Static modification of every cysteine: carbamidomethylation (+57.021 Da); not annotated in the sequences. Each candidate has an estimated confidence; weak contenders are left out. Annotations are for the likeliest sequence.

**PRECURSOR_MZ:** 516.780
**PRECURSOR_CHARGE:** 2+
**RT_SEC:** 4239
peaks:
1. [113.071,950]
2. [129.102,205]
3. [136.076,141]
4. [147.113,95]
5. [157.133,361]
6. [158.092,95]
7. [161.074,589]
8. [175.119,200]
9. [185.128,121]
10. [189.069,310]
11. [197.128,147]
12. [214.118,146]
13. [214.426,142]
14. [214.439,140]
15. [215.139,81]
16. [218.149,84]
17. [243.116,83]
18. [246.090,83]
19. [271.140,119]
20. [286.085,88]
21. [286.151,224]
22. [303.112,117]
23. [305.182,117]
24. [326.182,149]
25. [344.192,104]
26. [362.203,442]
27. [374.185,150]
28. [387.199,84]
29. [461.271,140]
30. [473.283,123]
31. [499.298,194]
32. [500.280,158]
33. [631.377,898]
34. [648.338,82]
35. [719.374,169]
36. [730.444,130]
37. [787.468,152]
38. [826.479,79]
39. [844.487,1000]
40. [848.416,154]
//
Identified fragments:
- 147.113: y1 +K
- 218.149: y2 +A
- 305.182: y3 +S
- 362.203: y4 +G
- 461.271: y5 +V
- 631.377: y7 +LG
- 730.444: y8 +V
- 787.468: y9 +G
- 844.487: y10 +G
- 189.069: b2 +GM
- 246.090: b3 +G
- 303.112: b4 +G
- 129.102: y1-H2O
- 344.192: y4-H2O
- 500.280: y6-H2O
- 826.479: y10-H2O
- 161.074: a2
- 214.118: int. GGV
Best hit: GMGGVLGVGSAK
Match confidence: 99%
Competing matches: nothing close
Modifications: none; Chemical formula: C43H77N13O14S; Backbone bonds with an ion: 9 of 11; From protein: ATP-dependent zinc metalloprotease FtsH (ftsH, B9L7G5); Measured neutral mass: 1031.545 Da

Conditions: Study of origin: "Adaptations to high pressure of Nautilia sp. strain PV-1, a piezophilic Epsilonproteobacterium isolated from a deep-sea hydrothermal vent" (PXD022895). Sample: Nautilia sp. PV-1. Conditions of this sample: strain: PV-1; material: cells; genome: NZ_CP026530. Digest: trypsin. Mass spectrometer used: Q Exactive HF.